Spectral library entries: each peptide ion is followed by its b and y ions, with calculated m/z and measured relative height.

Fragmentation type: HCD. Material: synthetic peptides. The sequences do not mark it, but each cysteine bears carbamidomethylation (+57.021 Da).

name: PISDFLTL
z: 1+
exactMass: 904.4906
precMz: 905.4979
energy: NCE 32
peaks:
  211.144: 38  # b2
  233.150: 6  # y2
  298.176: 33  # b3
  346.234: 3  # y3
  413.203: 100  # b4
  560.271: 72  # b5
  673.356: 23  # b6
  774.403: 9  # b7

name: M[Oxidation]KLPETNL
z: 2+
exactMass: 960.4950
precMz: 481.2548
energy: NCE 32
peaks:
  132.102: 32  # y1
  246.145: 19  # y2
  276.138: 45  # b2
  389.222: 100  # b3
  573.288: 13  # y5
  615.317: 24  # b5
  716.365: 23  # b6
  830.408: 21  # b7

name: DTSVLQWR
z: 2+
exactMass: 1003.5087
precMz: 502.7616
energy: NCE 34
peaks:
  175.119: 21  # y1
  217.082: 14  # b2
  301.674: 2  # y4^2
  304.114: 4  # b3
  361.198: 18  # y2
  403.182: 2  # b4
  489.257: 34  # y3
  602.341: 100  # y4
  701.409: 34  # y5
  788.441: 80  # y6

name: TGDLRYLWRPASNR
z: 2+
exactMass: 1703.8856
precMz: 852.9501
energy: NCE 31
peaks:
  175.119: 10  # y1
  543.289: 3  # b5
  544.284: 10  # y5
  629.838: 3  # b10^2
  716.402: 100  # y11^2
  765.894: 31  # b13^2
  1162.612: 3  # y9
  1530.781: 7  # b13

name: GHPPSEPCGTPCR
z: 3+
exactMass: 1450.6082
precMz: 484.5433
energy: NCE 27
peaks:
  175.119: 4  # y1
  195.088: 27  # b2
  216.605: 15  # y3^2
  267.129: 3  # y4^2
  292.140: 3  # b3
  303.138: 2  # b6^2
  335.150: 2  # y2
  351.664: 10  # b7^2
  375.655: 2  # y6^2
  389.193: 1  # b4
  424.181: 100  # y7^2
  431.679: 18  # b8^2
  432.202: 67  # y3
  460.190: 6  # b9^2
  476.225: 7  # b5
  488.702: 2  # y8^2
  510.714: 8  # b10^2
  533.250: 10  # y4
  580.745: 1  # y10^2
  590.271: 70  # y5
  605.268: 63  # b6
  629.271: 13  # y11^2
  702.321: 3  # b7
  750.302: 23  # y6
  847.355: 11  # y7
  862.351: 5  # b8
  919.373: 3  # b9
  1020.420: 1  # b10

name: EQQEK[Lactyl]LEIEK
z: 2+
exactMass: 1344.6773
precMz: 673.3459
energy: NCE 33
peaks:
  147.113: 100  # y1
  258.108: 43  # b2
  276.155: 46  # y2
  316.187: 8  # y5^2
  389.239: 48  # y3
  518.282: 54  # y4
  631.366: 62  # y5
  831.482: 45  # y6
  960.525: 34  # y7
  1088.583: 40  # y8

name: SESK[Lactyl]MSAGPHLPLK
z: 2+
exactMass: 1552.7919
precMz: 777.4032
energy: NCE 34
peaks:
  147.113: 33  # y1
  217.082: 1  # b2
  260.197: 8  # y2
  357.250: 43  # y3
  470.334: 26  # y4
  1084.473: 100  # b10
  1197.557: 57  # b11
  1294.610: 2  # b12
  1407.694: 9  # b13

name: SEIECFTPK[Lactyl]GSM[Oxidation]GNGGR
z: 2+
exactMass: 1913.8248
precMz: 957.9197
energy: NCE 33
peaks:
  175.119: 29  # y1
  232.140: 13  # y2
  289.162: 65  # y3
  849.882: 26  # y15^2
  1221.546: 48  # b10
  1455.613: 100  # b12

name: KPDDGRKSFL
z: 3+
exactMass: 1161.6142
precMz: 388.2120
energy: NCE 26
peaks:
  132.102: 7  # y1
  279.170: 2  # y2
  354.214: 23  # y6^2
  411.727: 7  # y7^2
  456.209: 7  # b4
  469.241: 5  # y8^2
  516.267: 6  # b9^2
  517.767: 100  # y9^2
  669.331: 1  # b6
  707.420: 2  # y6
  822.447: 4  # y7
  937.474: 5  # y8